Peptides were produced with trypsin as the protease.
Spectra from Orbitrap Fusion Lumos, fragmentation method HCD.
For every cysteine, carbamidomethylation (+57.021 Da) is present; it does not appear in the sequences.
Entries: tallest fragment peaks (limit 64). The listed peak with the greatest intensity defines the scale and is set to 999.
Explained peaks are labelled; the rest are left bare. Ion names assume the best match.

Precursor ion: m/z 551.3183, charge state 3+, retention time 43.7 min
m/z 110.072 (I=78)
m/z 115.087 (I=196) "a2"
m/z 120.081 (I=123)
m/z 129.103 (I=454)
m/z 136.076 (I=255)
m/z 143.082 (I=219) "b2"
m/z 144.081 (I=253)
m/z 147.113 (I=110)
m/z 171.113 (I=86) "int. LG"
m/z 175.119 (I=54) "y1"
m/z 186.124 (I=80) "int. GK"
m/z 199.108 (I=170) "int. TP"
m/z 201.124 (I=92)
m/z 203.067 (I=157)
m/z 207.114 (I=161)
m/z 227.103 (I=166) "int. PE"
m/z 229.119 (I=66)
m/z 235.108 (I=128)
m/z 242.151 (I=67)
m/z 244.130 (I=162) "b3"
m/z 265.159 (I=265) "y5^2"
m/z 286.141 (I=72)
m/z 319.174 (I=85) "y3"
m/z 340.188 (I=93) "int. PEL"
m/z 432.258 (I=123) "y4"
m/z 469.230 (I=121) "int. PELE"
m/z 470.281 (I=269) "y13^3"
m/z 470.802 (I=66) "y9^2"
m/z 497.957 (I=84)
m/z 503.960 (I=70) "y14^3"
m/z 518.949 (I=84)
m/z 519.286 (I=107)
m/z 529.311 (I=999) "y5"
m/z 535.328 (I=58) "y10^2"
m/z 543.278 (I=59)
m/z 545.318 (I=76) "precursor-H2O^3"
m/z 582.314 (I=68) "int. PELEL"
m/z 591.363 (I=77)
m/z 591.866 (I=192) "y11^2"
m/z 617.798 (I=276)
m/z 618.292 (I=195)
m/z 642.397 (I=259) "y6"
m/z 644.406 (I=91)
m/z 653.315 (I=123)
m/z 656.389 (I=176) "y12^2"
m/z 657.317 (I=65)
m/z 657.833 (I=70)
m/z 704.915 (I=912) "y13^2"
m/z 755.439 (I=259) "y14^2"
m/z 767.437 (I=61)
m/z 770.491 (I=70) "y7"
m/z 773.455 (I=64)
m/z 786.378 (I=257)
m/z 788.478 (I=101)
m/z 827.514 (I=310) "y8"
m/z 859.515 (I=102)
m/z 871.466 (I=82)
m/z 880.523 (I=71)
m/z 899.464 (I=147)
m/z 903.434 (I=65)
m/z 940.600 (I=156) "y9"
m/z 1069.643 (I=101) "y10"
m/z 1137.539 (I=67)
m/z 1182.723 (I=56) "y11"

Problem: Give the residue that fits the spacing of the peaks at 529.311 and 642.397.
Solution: Peak-to-peak difference 113.086; matches leucine or isoleucine (L/I), residue mass 113.084.

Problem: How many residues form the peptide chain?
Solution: 16 residues long.

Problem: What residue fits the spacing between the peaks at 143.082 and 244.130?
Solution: Observed 101.048, residue mass 101.048, matched to threonine (T).

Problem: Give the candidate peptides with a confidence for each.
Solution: AATPELELGKLPLGSR
Certainty: firm